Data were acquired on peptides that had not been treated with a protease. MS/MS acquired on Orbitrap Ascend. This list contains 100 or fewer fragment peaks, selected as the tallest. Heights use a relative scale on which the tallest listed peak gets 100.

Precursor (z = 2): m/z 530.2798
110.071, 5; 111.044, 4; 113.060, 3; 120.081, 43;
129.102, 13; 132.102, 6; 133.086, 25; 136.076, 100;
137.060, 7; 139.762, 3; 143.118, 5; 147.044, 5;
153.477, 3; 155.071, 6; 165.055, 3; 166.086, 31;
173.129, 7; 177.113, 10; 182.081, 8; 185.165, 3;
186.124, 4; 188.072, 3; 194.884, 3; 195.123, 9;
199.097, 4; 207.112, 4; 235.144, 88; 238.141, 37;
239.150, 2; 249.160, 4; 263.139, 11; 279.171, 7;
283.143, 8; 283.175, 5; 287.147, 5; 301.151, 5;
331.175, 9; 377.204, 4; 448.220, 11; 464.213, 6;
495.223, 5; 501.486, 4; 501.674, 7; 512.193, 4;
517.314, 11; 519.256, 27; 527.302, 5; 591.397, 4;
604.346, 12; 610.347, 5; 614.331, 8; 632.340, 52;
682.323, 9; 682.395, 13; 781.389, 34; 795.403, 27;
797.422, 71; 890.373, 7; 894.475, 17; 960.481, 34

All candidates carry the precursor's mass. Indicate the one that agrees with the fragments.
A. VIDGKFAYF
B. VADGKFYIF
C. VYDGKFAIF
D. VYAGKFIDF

It is C, VYDGKFAIF.

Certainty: 0.99
Annotation: y1 166.09, y2 279.17, y6 682.40, y7 797.42, y8 960.48, b2 263.14, b7 781.39, b8 894.48, a2 235.14, internal GK 186.12, internal DGK 301.15, internal DGKF 448.22, internal YDGK 464.21, F immonium 120.08, Y immonium 136.08